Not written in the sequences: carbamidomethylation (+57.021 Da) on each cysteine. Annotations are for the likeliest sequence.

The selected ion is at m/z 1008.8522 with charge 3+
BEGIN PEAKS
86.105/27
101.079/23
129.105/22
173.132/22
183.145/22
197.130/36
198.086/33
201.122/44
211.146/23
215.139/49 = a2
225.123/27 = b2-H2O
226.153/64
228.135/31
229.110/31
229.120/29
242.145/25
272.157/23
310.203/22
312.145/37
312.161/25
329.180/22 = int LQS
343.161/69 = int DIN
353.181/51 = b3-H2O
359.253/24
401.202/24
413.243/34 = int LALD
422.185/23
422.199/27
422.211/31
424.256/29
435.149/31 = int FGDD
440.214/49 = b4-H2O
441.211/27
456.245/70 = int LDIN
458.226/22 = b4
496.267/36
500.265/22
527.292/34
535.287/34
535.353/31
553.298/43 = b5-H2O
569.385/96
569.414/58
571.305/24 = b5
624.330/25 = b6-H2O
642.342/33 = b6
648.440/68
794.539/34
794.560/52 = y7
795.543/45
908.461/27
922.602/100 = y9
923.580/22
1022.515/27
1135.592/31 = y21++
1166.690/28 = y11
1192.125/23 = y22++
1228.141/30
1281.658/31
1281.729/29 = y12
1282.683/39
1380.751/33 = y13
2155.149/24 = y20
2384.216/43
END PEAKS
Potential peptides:
1. ELQSLALDINIFGDDVDEDGAPKPIVIK | 0.90
Mods: none | Molecular formula: C135H218N32O46 | Theoretical neutral mass: 3023.5703 Da | Error: -11.7 ppm | Explained intensity: 38% | Cleavages seen: 10 of 27 | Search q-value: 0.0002 | Source protein: Bifunctional DNA-directed RNA polymerase subunit beta-beta' (rpoBC, O25806) | Protein positions: 1361-1388 | Organism: Helicobacter pylori | Order not fixed by the main ion series: E1-S4, I9-D15, E18-D19, G20-A21, P22-K28

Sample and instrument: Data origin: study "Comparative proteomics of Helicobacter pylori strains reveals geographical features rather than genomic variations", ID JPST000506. Conditions of this sample: organism: Helicobacter pylori. The peptides come from proteins digested with trypsin.